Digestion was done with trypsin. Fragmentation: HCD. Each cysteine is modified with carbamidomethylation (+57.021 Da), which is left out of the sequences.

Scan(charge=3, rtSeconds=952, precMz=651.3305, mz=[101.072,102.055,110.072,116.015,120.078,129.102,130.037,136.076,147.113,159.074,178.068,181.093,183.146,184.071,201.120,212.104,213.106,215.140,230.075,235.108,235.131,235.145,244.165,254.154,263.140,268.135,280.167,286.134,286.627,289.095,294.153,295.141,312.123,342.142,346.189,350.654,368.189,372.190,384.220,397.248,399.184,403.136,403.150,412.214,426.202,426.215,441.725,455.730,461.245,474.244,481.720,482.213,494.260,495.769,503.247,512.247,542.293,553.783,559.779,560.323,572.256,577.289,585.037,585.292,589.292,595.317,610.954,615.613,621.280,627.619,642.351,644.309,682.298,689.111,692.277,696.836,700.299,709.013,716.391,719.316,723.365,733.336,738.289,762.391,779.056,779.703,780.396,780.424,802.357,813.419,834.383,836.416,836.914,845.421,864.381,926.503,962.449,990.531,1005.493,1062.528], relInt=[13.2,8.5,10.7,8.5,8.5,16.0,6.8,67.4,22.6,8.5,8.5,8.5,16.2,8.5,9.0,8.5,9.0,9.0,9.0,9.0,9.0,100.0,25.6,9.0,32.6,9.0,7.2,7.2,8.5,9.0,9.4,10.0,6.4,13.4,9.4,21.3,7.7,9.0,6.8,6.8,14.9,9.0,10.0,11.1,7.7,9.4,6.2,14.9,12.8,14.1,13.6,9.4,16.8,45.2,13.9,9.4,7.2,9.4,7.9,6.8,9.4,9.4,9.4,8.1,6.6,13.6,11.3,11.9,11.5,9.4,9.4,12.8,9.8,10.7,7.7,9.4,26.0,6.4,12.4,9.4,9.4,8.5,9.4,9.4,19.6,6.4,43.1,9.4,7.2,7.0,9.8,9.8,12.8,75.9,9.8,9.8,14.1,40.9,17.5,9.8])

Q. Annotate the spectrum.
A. y(1) at 147.113, y(2) at 294.153, y(4) at 494.260, y(5) at 595.317, y(6) at 723.365, y(7) at 780.396, y(9) at 990.531, y(9)++ at 495.769, y(12)++ at 696.836, y(15)++ at 845.421, b(2) at 263.140, b(4) at 461.245, b(7) at 834.383, b(8) at 962.449, y(1)-H2O at 129.102, y(7)-CH4SO at 716.391, y(7)-H2O at 762.391, y(15)-CH4SO++ at 813.419, y(15)-H2O++ at 836.416, y(15)-NH3++ at 836.914, b(5)-H2O at 542.293, a(2) at 235.145, internal CQ at 289.095, immonium Q at 101.072, immonium Y at 136.076

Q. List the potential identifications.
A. VYPTVNCQPLGQTSLM(+15.99)K (very strong, 99%)

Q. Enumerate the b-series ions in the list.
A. b2, b4, b7 and b8.

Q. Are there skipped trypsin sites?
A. Missed sites: 0.

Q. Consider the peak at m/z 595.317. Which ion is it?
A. At m/z 595.317 the ion is y(5), which denotes the last 5 residues (TSLMK), charge 1+.

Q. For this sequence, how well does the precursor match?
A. Expected m/z 651.3254; deviation +7.9 ppm.